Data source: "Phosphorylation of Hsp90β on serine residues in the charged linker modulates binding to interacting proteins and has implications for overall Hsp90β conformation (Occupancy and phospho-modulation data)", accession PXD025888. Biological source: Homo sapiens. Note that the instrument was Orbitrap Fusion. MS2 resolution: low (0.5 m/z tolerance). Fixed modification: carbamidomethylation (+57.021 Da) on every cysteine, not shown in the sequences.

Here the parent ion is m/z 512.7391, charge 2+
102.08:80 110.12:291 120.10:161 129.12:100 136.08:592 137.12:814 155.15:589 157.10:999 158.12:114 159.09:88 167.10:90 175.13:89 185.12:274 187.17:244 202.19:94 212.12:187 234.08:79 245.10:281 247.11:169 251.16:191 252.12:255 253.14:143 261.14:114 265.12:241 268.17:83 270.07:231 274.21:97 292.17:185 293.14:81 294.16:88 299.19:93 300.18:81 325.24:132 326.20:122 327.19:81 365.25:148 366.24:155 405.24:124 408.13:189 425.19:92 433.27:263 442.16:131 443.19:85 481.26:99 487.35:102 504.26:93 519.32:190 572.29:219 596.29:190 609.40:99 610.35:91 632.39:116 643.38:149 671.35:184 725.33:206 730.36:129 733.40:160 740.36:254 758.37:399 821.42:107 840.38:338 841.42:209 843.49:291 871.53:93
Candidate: ALDEYYDK[Label:13C(6)15N(2)], probability 99%
Modified residues: a heavy SILAC label on K8; Calculated monoisotopic mass: 1023.4640 Da; Bonds covered: 6 of 7; Source protein: V-type proton ATPase catalytic subunit A (ATP6V1A, P38606); Species: Homo sapiens; Order taken from the database: A1-L2
Ions assigned: 136.08 -> Y immonium, 137.12 -> y1-18, 155.15 -> y1, 157.10 -> a2, 167.10 -> b2-18, 185.12 -> b2, 252.12 -> y2-18, 270.07 -> y2, 300.18 -> b3, 433.27 -> y3, 596.29 -> y4, 725.33 -> y5, 840.38 -> y6, 841.42 -> y6+i